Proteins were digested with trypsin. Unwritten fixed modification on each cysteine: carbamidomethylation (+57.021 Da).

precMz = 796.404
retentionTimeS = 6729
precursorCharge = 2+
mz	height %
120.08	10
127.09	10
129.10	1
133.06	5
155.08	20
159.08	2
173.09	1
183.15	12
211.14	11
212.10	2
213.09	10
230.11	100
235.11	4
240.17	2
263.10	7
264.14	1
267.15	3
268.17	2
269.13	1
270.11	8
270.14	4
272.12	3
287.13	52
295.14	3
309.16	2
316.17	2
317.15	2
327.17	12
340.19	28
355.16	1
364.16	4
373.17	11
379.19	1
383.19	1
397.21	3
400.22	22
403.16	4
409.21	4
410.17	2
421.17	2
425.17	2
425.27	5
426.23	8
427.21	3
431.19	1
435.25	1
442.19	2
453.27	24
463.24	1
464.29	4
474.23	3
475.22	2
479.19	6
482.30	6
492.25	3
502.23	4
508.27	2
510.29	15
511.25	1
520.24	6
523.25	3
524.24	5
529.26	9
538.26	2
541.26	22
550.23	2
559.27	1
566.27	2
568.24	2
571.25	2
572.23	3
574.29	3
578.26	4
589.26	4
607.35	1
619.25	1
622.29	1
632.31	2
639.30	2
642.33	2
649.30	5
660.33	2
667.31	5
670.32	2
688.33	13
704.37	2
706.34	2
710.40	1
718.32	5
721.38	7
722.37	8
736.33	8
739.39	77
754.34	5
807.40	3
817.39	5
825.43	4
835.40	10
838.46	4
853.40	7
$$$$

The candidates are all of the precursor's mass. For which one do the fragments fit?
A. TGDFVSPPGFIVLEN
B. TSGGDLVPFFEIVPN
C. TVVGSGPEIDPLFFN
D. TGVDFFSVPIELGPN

D, sequence TGVDFFSVPIELGPN.

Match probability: 0.99
Explained peaks: 230.11 -> y2, 739.39 -> y7, 287.13 -> y3, 340.19 -> internal PIE, 453.27 -> internal PIEL, 400.22 -> y4, 155.08 -> internal GP, 510.29 -> internal PIELG, 183.15 -> internal PI-CO, 211.14 -> internal PI, 373.17 -> b4, 120.08 -> Imm-F, 213.09 -> y2-NH3, 835.40 -> b8-H2O, 127.09 -> internal GP-CO, 529.26 -> y5, 736.33 -> b7-H2O, 722.37 -> y7-NH3, 270.11 -> y3-NH3, 263.10 -> internal DF, 853.40 -> b8, 721.38 -> y7-H2O, 520.24 -> b5, 667.31 -> b6, 754.34 -> b7, 133.06 -> y1, 649.30 -> b6-H2O, 235.11 -> internal FS, 838.46 -> y8, 502.23 -> b5-H2O, 492.25 -> a5, 397.21 -> internal ELGP, 272.12 -> internal GVD, 295.14 -> internal FF, 267.15 -> internal FF-CO, 159.08 -> b2, 410.17 -> internal DFF, 268.17 -> internal LGP, 212.10 -> y2-H2O, 383.19 -> y4-NH3, 355.16 -> b4-H2O, 511.25 -> y5-H2O, 269.13 -> y3-H2O